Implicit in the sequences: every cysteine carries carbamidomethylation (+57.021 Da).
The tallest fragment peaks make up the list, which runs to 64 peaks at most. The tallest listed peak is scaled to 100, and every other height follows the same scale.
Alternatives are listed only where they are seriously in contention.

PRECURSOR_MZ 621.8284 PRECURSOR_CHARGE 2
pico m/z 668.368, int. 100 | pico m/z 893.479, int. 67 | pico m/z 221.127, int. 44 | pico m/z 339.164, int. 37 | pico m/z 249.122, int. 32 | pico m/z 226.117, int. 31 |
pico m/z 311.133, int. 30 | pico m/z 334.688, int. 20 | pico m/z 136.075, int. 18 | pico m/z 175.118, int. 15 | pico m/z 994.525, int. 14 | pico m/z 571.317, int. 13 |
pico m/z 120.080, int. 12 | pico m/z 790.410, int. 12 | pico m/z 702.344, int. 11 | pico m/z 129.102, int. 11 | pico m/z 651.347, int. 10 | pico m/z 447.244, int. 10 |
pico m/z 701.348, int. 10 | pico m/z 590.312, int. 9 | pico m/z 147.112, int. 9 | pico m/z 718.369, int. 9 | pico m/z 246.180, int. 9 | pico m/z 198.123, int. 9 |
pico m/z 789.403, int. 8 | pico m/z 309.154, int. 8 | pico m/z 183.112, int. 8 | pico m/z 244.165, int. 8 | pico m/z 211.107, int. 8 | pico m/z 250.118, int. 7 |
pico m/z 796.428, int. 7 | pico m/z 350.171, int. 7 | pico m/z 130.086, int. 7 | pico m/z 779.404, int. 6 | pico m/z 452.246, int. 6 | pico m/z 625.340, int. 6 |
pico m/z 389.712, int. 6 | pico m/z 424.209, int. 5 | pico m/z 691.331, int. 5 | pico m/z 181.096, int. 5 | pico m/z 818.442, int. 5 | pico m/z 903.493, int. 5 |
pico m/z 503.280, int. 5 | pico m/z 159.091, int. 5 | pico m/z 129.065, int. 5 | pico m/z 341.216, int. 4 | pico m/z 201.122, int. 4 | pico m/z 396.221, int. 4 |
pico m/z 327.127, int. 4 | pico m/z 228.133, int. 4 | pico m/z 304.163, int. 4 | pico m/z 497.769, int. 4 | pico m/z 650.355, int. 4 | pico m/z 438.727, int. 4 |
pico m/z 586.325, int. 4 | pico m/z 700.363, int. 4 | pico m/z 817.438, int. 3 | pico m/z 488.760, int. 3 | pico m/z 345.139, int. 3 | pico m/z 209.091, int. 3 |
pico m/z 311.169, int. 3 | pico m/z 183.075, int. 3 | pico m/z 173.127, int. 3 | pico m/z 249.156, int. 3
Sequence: TFTPQPPGLER
Posterior probability: 0.99
Other possibilities: none
Formula: C56H87N15O17
Matched intensity: 57%
Backbone bonds with an ion: 7 of 10
From protein: Insulin-like growth factor-binding protein complex acid labile subunit (IGFALS, P35858)
Residues the ladder does not order: T1-F2, P7-L9
Assignments: 120.080: immonium F, 175.118: y1, 198.123: PQ-CO internal, 221.127: a2, 226.117: PQ internal, 249.122: b2, 304.163: y2, 334.688: y6^2, 350.171: b3, 389.712: y7-H2O^2, 438.727: y8-NH3^2, 447.244: y8^2, 488.760: y9-H2O^2, 497.769: y9^2, 571.317: y5, 650.355: y6-H2O, 651.347: y6-NH3, 668.368: y6, 779.404: y7-NH3, 796.428: y7, 893.479: y8, 994.525: y9

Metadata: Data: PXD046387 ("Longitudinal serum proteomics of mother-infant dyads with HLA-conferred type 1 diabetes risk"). The sample was obtained from Homo sapiens. Experimental condition: material: cord blood serum; clinical group: HLA-conferred type 1 diabetes risk; time: birth. Protease for the digest: trypsin. Peptides were fragmented with HCD and the spectra were recorded on Q Exactive HF.